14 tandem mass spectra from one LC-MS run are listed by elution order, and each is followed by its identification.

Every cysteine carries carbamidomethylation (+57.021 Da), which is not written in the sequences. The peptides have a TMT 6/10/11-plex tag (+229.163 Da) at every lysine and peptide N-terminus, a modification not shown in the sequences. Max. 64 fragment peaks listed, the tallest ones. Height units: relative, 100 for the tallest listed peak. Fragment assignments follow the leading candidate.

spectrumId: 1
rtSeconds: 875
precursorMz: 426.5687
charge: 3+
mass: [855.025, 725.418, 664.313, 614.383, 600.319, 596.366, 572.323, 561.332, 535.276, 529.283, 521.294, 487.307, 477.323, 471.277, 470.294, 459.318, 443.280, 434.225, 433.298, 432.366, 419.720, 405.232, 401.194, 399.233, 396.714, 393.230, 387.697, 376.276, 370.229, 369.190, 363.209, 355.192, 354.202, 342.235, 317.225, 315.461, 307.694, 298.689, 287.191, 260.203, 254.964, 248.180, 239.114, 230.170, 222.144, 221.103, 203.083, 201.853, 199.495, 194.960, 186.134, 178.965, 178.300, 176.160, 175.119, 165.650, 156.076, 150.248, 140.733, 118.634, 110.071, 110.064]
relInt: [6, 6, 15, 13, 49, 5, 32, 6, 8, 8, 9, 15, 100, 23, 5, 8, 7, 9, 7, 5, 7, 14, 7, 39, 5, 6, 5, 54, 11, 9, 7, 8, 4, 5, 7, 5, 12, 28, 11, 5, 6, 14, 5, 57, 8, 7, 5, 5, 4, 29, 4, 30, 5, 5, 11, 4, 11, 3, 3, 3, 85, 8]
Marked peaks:
- 376.276: y1
- 477.323: y2
- 614.383: y3
- 307.694: y3 2+
- 287.191: b1
- 434.225: b2
- 535.276: b3
- 664.313: b4
- 401.194: b5 2+
- 459.318: y2-H2O
- 596.366: y3-H2O
- 298.689: y3-H2O 2+
- 725.418: y4-H2O
- 363.209: y4-H2O 2+
- 370.229: b2-CH4SO
- 471.277: b3-CH4SO
- 600.319: b4-CH4SO
- 221.103: int. HT-H2O
- 239.114: int. HT
- 110.071: imm H
- 230.170: cleaved tag
Proposed peptide: GM[+15.9949]TEHTK
Assignment confidence: 98%
Elemental formula: C48[13C]8H94N12[15N]2O17S; Measured neutral mass: 1276.684 Da

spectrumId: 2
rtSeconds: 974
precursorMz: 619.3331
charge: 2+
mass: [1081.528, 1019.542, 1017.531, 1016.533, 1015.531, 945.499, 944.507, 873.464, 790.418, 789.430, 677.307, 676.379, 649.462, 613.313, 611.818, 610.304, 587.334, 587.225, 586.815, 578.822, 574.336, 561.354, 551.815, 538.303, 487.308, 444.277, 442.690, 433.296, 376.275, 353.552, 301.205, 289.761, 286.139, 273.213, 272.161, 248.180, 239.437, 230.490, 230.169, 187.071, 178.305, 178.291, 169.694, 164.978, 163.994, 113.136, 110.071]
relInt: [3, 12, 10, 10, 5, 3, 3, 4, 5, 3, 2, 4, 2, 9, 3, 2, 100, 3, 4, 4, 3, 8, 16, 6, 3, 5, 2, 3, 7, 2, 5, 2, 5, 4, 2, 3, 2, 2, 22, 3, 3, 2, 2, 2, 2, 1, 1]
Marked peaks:
- 376.275: y1
- 433.296: y2
- 561.354: y3
- 676.379: y4
- 790.418: y5
- 301.205: b1
- 677.307: b4
- 873.464: y6-CH4SO
- 613.313: b4-CH4SO
- 273.213: a1
- 587.334: p-CH4SO 2+
- 230.169: cleaved tag
Proposed peptide: AM[+15.9949]NDQGK
Assignment confidence: 90%
Elemental formula: C45[13C]8H90N12[15N]2O17S; From protein: Prostaglandin E synthase 2 (Ptges2, Q8BWM0); Measured neutral mass: 1236.652 Da

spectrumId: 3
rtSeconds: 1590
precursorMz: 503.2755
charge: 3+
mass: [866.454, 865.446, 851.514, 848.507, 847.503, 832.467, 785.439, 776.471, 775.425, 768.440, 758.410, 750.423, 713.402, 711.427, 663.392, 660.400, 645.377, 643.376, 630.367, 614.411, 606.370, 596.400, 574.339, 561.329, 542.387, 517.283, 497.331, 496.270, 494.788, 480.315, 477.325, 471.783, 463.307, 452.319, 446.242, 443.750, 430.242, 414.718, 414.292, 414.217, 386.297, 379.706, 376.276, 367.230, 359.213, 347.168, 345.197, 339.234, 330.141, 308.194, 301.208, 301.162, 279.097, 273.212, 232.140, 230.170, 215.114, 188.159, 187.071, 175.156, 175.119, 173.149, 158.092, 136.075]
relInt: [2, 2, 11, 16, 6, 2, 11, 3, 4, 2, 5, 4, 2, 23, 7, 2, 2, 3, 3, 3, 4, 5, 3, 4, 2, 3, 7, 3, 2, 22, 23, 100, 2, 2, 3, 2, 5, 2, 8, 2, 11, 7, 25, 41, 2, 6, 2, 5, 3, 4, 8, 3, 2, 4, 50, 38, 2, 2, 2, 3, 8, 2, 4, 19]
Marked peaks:
- 376.276: y1
- 477.325: y2
- 606.370: y3
- 663.392: y4
- 750.423: y5
- 865.446: y6
- 367.230: b1
- 480.315: b2
- 643.376: b3
- 758.410: b4
- 379.706: b4 2+
- 645.377: y4-H2O
- 414.217: b5-H2O 2+
- 339.234: a1
- 452.319: a2
- 136.075: imm Y
- 230.170: cleaved tag
- 866.454: y6 iso1
Proposed peptide: HLYDSGETK
Assignment confidence: 99%
Elemental formula: C61[13C]8H108N14[15N]2O21; From protein: [F-actin]-monooxygenase MICAL3 (Mical3, Q8CJ19); Measured neutral mass: 1506.805 Da

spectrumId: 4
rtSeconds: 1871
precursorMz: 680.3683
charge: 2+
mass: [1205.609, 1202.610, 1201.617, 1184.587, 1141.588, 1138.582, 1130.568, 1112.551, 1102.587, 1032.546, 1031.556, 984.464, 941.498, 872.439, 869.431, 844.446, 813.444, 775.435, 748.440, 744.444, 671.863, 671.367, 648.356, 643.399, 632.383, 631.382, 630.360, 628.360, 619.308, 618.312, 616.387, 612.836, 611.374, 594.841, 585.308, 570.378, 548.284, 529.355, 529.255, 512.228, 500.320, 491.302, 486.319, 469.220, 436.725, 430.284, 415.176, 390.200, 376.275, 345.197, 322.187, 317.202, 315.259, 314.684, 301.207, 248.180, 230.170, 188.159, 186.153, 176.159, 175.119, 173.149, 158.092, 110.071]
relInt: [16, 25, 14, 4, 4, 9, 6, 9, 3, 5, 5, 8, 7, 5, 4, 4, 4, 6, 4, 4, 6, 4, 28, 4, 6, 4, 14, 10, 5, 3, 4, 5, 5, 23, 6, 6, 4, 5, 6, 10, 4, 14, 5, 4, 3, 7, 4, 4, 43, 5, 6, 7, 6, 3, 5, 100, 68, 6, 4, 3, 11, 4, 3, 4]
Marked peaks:
- 175.119: y1
- 529.255: y4
- 317.202: b1
- 430.284: b2
- 529.355: b3
- 643.399: b4
- 744.444: b5
- 158.092: y1-NH3
- 415.176: y3-NH3
- 512.228: y4-NH3
- 671.367: p-H2O 2+
- 230.170: cleaved tag
- 671.863: p-H2O 2+ iso1
Proposed peptide: SIVNTSPPCR
Assignment confidence: 90%
Elemental formula: C54[13C]4H99N16[15N]O18S; From protein: RNA-binding protein 33 (Rbm33, Q9CXK9); Measured neutral mass: 1358.722 Da

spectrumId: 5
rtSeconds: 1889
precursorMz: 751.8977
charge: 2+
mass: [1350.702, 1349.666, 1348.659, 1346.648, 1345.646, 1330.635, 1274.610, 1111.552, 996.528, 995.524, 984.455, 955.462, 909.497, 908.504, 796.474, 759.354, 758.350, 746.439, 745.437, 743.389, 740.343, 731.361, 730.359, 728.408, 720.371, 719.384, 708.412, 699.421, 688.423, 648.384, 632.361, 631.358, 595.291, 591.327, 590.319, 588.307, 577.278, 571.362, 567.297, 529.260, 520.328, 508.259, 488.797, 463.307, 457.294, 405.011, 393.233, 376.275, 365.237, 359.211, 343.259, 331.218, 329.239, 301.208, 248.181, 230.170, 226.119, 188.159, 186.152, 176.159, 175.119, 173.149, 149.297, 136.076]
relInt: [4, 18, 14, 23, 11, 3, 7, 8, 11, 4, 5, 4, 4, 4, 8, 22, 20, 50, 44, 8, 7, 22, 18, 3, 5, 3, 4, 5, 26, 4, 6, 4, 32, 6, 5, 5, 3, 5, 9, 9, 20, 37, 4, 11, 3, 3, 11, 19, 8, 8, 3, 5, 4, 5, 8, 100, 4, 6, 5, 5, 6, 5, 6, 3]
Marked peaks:
- 376.275: y1
- 463.307: y2
- 520.328: y3
- 648.384: y4
- 745.437: y5
- 908.504: y6
- 995.524: y7
- 393.233: b1
- 508.259: b2
- 595.291: b3
- 758.350: b4
- 631.358: y4-NH3
- 728.408: y5-NH3
- 577.278: b3-H2O
- 740.343: b4-H2O
- 365.237: a1
- 567.297: a3
- 730.359: a4
- 743.389: p-NH3 2+
- 136.076: imm Y
- 230.170: cleaved tag
Proposed peptide: YDSYPQGSK
Assignment confidence: 99%
Elemental formula: C62[13C]8H105N13[15N]2O21; From protein: von Willebrand factor A domain-containing protein 5A (AW551984, Q8BGF0); Measured neutral mass: 1501.781 Da

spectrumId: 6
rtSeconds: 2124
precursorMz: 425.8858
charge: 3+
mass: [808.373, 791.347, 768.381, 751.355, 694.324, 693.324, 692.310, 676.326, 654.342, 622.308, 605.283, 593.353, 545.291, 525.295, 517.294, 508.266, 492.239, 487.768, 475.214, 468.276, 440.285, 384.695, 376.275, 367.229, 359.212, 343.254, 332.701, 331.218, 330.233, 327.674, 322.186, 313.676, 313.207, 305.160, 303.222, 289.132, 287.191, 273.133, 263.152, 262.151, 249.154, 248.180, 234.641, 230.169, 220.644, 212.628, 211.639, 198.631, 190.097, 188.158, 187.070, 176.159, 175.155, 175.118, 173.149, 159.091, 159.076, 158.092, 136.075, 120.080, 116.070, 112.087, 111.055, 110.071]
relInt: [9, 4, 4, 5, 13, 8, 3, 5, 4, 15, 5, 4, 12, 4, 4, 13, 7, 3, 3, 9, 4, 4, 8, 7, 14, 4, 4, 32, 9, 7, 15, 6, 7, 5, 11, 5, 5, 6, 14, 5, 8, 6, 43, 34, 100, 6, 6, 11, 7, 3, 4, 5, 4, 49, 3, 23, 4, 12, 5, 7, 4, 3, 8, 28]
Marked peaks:
- 175.118: y1
- 322.186: y2
- 508.266: y3
- 622.308: y4
- 751.355: y5
- 808.373: y6
- 331.218: b1
- 468.276: b2
- 234.641: b2 2+
- 525.295: b3
- 263.152: b3 2+
- 654.342: b4
- 327.674: b4 2+
- 768.381: b5
- 384.695: b5 2+
- 158.092: y1-NH3
- 305.160: y2-NH3
- 605.283: y4-NH3
- 791.347: y6-NH3
- 303.222: a1
- 440.285: a2
- 159.076: int. GE-CO
- 187.070: int. GE
- 110.071: imm H
- 112.087: imm R-NH3
- 120.080: imm F
- 159.091: imm W
- 230.169: cleaved tag
Proposed peptide: THGENWFR
Assignment confidence: 99%
Elemental formula: C55[13C]4H83N16[15N]O15; From protein: Zinc finger protein 512B (Zfp512b, B7ZCR6); Measured neutral mass: 1274.636 Da

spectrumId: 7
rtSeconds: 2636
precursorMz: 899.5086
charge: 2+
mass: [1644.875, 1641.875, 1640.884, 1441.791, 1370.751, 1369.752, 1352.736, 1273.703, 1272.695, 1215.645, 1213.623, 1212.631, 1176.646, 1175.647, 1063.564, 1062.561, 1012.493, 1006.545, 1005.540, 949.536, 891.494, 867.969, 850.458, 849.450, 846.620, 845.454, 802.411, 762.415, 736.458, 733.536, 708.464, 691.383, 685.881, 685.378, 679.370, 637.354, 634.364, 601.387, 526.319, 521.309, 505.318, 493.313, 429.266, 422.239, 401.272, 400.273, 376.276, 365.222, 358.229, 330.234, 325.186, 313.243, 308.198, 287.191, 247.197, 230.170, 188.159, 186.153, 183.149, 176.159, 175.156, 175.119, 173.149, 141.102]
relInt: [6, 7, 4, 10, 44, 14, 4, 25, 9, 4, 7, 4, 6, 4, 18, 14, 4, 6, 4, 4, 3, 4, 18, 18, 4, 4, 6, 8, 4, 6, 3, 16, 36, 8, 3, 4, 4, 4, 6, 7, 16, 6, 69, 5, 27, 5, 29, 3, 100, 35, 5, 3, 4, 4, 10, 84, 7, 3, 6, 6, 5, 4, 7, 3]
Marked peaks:
- 376.276: y1
- 505.318: y2
- 634.364: y3
- 691.383: y4
- 762.415: y5
- 849.450: y6
- 1005.540: y8
- 1062.561: y9
- 1175.647: y10
- 1272.695: y11
- 1369.752: y12
- 685.378: y12 2+
- 358.229: b1
- 429.266: b2
- 526.319: b3
- 736.458: b5
- 1352.736: y12-NH3
- 330.234: a1
- 401.272: a2
- 708.464: a5
- 308.198: int. PPL
- 325.186: int. PLGG
- 422.239: int. PPLGG
- 521.309: int. PPLGGV
- 230.170: cleaved tag
- 850.458: y6 iso1
- 1063.564: y9 iso1
Proposed peptide: QAPPLGGVSAGEEK
Assignment confidence: 99%
Elemental formula: C73[13C]8H134N18[15N]2O25; From protein: Ribosomal RNA-processing protein 8 (Rrp8, Q9DB85); Measured neutral mass: 1797.003 Da

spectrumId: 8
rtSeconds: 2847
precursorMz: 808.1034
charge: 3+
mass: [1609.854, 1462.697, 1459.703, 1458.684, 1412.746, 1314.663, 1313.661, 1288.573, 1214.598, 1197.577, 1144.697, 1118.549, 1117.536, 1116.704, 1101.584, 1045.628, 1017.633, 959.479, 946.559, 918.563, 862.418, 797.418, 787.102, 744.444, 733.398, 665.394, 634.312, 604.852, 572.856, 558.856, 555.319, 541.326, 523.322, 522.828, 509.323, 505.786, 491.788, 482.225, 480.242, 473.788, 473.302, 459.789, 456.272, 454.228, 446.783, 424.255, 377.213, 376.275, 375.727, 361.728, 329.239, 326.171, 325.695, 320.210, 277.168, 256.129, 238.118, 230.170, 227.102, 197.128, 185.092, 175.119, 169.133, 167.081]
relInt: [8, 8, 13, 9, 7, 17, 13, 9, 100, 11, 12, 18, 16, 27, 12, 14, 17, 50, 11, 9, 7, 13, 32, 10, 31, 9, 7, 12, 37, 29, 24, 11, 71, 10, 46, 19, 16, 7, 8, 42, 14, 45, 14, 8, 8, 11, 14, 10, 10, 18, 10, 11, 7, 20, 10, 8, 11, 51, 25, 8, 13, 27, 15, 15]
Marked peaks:
- 175.119: y1
- 377.213: y3
- 634.312: y5
- 862.418: y7
- 959.479: y8
- 480.242: y8 2+
- 1117.536: y10
- 1214.598: y11
- 1313.661: y12
- 1412.746: y13
- 473.302: b2
- 505.786: b7 2+
- 555.319: b8 2+
- 604.852: b9 2+
- 1197.577: y11-NH3
- 456.272: b2-NH3
- 277.168: b3-NH3 2+
- 325.695: b4-NH3 2+
- 797.418: b5-NH3
- 946.559: b7-CH4SO
- 1045.628: b8-CH4SO
- 1144.697: b9-CH4SO
- 238.118: int. PSA-H2O
- 256.129: int. PSA
- 326.171: int. PEV
- 454.228: int. PEVQ
- 482.225: int. PSAPE
- 230.170: cleaved tag
- 1118.549: y10 iso1
- 1314.663: y12 iso1
Proposed peptide: SRPPM[+15.9949]PVVVPSAPEVQETTR
Assignment confidence: 99%
Elemental formula: C102[13C]4H177N28[15N]O33S; Measured neutral mass: 2421.288 Da

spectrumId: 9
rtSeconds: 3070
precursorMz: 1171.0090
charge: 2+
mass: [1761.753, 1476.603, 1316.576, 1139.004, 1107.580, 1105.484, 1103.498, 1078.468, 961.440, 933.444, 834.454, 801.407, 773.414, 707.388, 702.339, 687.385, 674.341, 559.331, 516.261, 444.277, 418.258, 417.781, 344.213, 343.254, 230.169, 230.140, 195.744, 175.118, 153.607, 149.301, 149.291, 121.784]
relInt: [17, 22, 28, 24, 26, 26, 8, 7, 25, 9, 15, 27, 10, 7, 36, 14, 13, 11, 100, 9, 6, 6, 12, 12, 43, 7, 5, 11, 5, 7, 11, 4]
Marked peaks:
- 175.118: y1
- 344.213: b1
- 516.261: b3
- 702.339: b4
- 801.407: b5
- 961.440: b6
- 1105.484: y10-CH4SO
- 1316.576: y12-CH4SO
- 1476.603: y13-CH4SO
- 1761.753: y15-CH4SO
- 674.341: a4
- 773.414: a5
- 933.444: a6
- 1139.004: p-CH4SO 2+
- 230.169: cleaved tag
Proposed peptide: NGDWVCPNPSCGNM[+15.9949]NFAR
Assignment confidence: 90%
Elemental formula: C94[13C]4H146N29[15N]O31S3; From protein: TAF15 RNA polymerase II, TATA box binding protein (TBP)-associated factor (Taf15, Q8BQ46); Measured neutral mass: 2340.003 Da

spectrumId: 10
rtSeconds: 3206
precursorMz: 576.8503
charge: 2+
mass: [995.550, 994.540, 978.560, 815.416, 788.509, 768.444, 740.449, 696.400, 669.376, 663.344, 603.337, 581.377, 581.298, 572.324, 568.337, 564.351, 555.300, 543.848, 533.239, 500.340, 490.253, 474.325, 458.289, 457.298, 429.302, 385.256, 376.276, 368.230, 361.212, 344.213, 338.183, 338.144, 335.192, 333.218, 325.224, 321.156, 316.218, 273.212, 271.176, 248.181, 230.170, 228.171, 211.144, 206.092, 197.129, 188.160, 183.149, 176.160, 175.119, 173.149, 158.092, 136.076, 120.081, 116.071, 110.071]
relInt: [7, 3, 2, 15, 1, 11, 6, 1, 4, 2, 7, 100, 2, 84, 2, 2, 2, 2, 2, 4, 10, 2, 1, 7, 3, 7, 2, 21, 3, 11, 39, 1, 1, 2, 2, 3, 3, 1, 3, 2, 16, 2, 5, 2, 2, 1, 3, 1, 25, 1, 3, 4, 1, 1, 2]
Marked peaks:
- 175.119: y1
- 385.256: y3
- 581.377: y5
- 696.400: y6
- 344.213: b1
- 457.298: b2
- 572.324: b3
- 669.376: b4
- 768.444: b5
- 158.092: y1-NH3
- 271.176: y2-NH3
- 368.230: y3-NH3
- 564.351: y5-NH3
- 555.300: b3-NH3
- 316.218: a1
- 429.302: a2
- 740.449: a5
- 568.337: p-NH3 2+
- 183.149: int. PL-CO
- 197.129: int. PV
- 211.144: int. PL
- 230.170: cleaved tag
Proposed peptide: NLDPVPLR
Assignment confidence: 99%
Elemental formula: C49[13C]4H90N13[15N]O14; Measured neutral mass: 1151.686 Da

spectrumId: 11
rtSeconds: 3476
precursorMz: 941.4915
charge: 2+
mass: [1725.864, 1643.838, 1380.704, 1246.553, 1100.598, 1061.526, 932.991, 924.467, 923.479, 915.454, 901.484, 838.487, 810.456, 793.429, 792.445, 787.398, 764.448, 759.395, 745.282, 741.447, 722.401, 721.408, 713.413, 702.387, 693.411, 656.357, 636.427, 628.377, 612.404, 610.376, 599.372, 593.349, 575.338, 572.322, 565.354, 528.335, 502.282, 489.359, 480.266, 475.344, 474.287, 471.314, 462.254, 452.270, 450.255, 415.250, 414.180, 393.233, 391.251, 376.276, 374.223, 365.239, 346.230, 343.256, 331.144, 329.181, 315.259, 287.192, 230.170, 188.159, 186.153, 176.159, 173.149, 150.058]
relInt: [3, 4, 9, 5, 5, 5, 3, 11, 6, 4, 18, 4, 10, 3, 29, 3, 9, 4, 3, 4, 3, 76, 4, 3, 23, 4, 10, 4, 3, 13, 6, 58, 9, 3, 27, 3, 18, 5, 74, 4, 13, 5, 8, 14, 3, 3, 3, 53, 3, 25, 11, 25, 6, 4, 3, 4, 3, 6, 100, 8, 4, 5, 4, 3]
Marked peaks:
- 376.276: y1
- 489.359: y2
- 636.427: y3
- 838.487: y5
- 1380.704: y10
- 287.192: b1
- 374.223: b2
- 502.282: b3
- 656.357: b5
- 787.398: b6
- 915.454: b7
- 1246.553: b10
- 346.230: a2
- 474.287: a3
- 230.170: cleaved tag
Proposed peptide: GSQPGMQESDFLK
Assignment confidence: 99%
Elemental formula: C76[13C]8H134N18[15N]2O26S; Measured neutral mass: 1880.968 Da

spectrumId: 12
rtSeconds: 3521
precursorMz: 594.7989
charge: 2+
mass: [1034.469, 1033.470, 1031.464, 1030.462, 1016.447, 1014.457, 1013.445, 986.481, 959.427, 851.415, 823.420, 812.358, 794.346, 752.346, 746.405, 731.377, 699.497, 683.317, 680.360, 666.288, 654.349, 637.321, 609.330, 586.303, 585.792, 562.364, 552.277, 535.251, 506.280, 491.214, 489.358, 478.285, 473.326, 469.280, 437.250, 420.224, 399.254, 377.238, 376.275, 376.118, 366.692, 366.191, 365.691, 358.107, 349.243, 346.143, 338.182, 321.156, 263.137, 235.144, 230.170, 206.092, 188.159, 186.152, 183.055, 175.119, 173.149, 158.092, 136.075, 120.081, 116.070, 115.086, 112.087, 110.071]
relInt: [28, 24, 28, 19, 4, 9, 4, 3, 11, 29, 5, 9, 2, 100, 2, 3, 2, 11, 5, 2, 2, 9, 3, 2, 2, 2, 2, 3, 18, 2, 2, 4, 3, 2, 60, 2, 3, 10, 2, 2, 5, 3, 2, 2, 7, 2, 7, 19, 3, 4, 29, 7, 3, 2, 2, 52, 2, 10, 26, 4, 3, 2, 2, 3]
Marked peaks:
- 175.119: y1
- 338.182: y2
- 437.250: y3
- 552.277: y4
- 683.317: y5
- 812.358: y6
- 377.238: b1
- 506.280: b2
- 637.321: b3
- 752.346: b4
- 851.415: b5
- 158.092: y1-NH3
- 321.156: y2-NH3
- 420.224: y3-NH3
- 535.251: y4-NH3
- 666.288: y5-NH3
- 794.346: y6-H2O
- 349.243: a1
- 478.285: a2
- 609.330: a3
- 823.420: a5
- 585.792: p-H2O 2+
- 235.144: int. VY-CO
- 263.137: int. VY
- 346.143: int. MDV
- 358.107: int. EMD-H2O
- 376.118: int. EMD
- 112.087: imm R-NH3
- 120.081: imm F
- 136.075: imm Y
- 230.170: cleaved tag
Proposed peptide: FEMDVYR
Assignment confidence: 99%
Elemental formula: C51[13C]4H82N11[15N]O15S; From protein: FAT atypical cadherin 1 (Fat1, A0A1L1SQU7); Measured neutral mass: 1187.583 Da

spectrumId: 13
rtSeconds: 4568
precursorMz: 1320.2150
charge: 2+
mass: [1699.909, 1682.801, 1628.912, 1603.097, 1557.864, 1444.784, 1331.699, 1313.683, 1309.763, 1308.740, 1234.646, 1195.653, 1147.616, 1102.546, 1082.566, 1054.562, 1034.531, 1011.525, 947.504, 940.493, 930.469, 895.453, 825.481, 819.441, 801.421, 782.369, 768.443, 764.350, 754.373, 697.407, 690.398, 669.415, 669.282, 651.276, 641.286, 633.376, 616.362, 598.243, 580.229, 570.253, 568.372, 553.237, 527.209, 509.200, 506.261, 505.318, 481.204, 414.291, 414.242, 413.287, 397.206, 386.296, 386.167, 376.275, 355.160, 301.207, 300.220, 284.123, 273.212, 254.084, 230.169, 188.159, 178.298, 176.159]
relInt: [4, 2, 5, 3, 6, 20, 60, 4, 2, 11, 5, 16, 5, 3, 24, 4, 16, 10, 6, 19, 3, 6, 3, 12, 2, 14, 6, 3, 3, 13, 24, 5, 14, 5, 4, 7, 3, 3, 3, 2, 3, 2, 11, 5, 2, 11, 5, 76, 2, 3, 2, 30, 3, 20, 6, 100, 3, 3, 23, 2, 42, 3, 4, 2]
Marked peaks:
- 376.275: y1
- 505.318: y2
- 633.376: y3
- 690.398: y4
- 819.441: y5
- 947.504: y6
- 1034.531: y7
- 1147.616: y8
- 1234.646: y9
- 1331.699: y10
- 1444.784: y11
- 1557.864: y12
- 1628.912: y13
- 301.207: b1
- 414.291: b2
- 697.407: b5
- 768.443: b6
- 940.493: b8
- 1011.525: b9
- 1082.566: b10
- 1195.653: b11
- 1308.740: b12
- 930.469: y6-NH3
- 1313.683: y10-H2O
- 273.212: a1
- 386.296: a2
- 669.415: a5
- 284.123: int. PGE
- 355.160: int. PGEA
- 397.206: int. IPGE
- 527.209: int. PGEAGD
- 230.169: cleaved tag
Proposed peptide: AIPGEAGDAAILPSLSQEGQEK
Assignment confidence: 99%
Elemental formula: C109[13C]8H193N27[15N]2O39; From protein: Regulator of microtubule dynamics protein 3 (Rmdn3, Q3UJU9); Measured neutral mass: 2638.415 Da

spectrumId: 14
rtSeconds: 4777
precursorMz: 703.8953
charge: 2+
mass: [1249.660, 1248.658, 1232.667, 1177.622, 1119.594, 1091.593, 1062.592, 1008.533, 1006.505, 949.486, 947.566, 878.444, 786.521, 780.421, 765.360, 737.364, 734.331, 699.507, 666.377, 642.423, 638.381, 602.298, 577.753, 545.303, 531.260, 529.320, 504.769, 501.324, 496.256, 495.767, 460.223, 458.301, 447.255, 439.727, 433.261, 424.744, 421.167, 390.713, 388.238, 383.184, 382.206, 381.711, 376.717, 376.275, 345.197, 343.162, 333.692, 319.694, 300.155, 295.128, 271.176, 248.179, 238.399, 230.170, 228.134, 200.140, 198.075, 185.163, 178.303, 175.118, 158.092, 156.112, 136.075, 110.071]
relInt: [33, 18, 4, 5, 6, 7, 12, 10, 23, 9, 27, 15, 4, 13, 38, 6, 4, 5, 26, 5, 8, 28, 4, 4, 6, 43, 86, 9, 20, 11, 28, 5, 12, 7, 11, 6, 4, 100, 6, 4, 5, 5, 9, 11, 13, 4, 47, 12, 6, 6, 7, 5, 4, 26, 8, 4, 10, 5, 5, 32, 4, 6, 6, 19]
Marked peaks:
- 175.118: y1
- 642.423: y6
- 947.566: y9
- 1062.592: y10
- 345.197: b1
- 460.223: b2
- 531.260: b3
- 602.298: b4
- 765.360: b5
- 878.444: b6
- 949.486: b7
- 1006.505: b8
- 1119.594: b9
- 1232.667: b10
- 158.092: y1-NH3
- 271.176: y2-NH3
- 737.364: a5
- 1091.593: a9
- 136.075: imm Y
- 230.170: cleaved tag
Proposed peptide: DDAAYLAGLIR
Assignment confidence: 99%
Elemental formula: C60[13C]4H104N15[15N]O19; Measured neutral mass: 1405.776 Da

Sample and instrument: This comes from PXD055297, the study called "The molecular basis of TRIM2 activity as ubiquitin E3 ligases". Organisms in this study: Homo sapiens and Mus musculus. Conditions of this sample: method: TMT isobaric labelling, high pH reversed-phase fractionation, nanoLC-MS/MS DDA; fraction: fraction 10. Proteolysis was carried out with trypsin. Method used for fragmentation: HCD.